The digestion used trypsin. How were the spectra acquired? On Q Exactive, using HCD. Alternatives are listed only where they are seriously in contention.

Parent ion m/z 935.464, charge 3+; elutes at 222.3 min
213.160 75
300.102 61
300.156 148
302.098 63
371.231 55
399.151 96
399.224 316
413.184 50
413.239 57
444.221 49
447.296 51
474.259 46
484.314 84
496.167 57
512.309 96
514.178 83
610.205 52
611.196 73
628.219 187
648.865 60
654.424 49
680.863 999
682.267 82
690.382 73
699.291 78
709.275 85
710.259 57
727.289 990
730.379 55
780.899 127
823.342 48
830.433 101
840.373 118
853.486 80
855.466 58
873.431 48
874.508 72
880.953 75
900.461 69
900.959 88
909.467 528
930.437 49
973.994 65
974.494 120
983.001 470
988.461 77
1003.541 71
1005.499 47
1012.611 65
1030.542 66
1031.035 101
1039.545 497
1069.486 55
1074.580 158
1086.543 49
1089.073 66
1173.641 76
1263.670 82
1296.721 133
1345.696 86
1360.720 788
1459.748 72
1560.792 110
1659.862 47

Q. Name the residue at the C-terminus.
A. K (lysine).

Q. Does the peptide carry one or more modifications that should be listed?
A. Yes; cyclisation to pyroglutamate on the N-terminus.

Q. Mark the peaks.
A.
* 447.30 = y4
* 690.38 = y6
* 874.51 = y8
* 1003.54 = y9
* 1074.58 = y10
* 1173.64 = y11
* 1345.70 = y13
* 1459.75 = y14
* 730.38 = y14^2+
* 1560.79 = y15
* 780.90 = y15^2+
* 1659.86 = y16
* 830.43 = y16^2+
* 880.95 = y17^2+
* 909.47 = y18^2+
* 983.00 = y19^2+
* 1039.55 = y20^2+
* 1089.07 = y21^2+
* 399.15 = b4
* 514.18 = b5
* 628.22 = b6
* 727.29 = b7
* 840.37 = b8
* 900.46 = y18-18^2+
* 900.96 = y18-17^2+
* 973.99 = y19-18^2+
* 974.49 = y19-17^2+
* 1030.54 = y20-18^2+
* 1031.04 = y20-17^2+
* 496.17 = b5-18
* 610.21 = b6-18
* 611.20 = b6-17
* 709.28 = b7-18
* 710.26 = b7-17
* 823.34 = b8-17
* 699.29 = a7
* 213.16 = int VL
* 300.16 = int VAE
* 302.10 = int GED

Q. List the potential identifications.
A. [Gln->pyro-Glu]-QTGEDNVLFGTVTNGDVAEAIQDATKK, confident, 99%

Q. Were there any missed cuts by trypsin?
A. After K26; 1 in total.

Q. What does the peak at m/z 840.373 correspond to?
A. Peak at m/z 840.373, assigned b8: the first 8 residues (QTGEDNVL), charge 1+.

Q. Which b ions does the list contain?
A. b4, b5, b6, b7 and b8.

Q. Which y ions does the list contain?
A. y4, y6, y8, y9, y10, y11, y13, y14, y15, y16, y17, y18, y19, y20 and y21.